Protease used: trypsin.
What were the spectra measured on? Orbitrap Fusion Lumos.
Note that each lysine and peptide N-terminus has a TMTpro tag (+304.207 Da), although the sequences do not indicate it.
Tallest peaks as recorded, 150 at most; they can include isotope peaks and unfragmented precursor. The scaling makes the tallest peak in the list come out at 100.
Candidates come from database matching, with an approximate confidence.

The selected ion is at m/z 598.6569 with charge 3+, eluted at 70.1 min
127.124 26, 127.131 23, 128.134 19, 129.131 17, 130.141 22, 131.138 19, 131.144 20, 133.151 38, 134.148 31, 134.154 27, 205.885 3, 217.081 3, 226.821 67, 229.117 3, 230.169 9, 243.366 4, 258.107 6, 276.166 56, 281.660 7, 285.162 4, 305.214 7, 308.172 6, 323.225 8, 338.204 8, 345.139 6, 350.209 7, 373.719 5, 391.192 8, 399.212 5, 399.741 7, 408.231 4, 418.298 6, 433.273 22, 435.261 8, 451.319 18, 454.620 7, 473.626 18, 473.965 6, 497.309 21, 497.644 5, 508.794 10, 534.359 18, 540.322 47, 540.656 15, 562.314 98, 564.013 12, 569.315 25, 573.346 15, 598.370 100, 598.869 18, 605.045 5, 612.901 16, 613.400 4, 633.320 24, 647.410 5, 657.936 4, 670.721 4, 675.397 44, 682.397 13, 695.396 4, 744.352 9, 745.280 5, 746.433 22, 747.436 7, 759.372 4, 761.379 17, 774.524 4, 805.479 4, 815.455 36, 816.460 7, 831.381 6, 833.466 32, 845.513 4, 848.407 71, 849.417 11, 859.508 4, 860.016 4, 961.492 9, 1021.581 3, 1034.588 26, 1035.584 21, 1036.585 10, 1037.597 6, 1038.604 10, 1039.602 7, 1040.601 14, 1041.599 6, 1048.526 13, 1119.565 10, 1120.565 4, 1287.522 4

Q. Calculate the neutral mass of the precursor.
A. 1792.949 Da = 3 × (m/z − 1.00728).

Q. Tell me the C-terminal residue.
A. R, that is, arginine.

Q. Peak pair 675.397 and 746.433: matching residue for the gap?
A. The gap equals 71.036 and corresponds to alanine (A), which has a residue mass of 71.037.

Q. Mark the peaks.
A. 276.166 y2+, 391.192 y3+, 633.320 y5+, 761.379 y6+, 848.407 y7+, 961.492 y8+, 1048.526 y9+, 1119.565 y10+, 433.273 b1+, 562.314 b2+, 675.397 b3+, 746.433 b4+, 833.466 b5+, 744.352 y6-NH3+, 831.381 y7-NH3+, 815.455 b5-H2O+, 217.081 internal DT, 229.117 internal LD, 258.107 internal QE, 345.139 internal SQE, 305.214 intact tag, 127.124 tag reporter, 127.131 tag reporter, 128.134 tag reporter, 129.131 tag reporter, 130.141 tag reporter, 131.138 tag reporter, 131.144 tag reporter, 133.151 tag reporter, 134.148 tag reporter, 134.154 tag reporter, 747.436 b4+ isotope, 816.460 b5-H2O+ isotope, 849.417 y7+ isotope, 1120.565 y10+ isotope

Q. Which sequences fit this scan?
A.
#1 QELASISQELDTR | confident

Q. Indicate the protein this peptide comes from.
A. GTPase HflX (hflX, Q6MIB6), residues 230 to 242.

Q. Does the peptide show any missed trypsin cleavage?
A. None were missed.

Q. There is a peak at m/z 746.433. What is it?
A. m/z 746.433 is due to b4+, that is, the first 4 residues (QELA), charge 1+.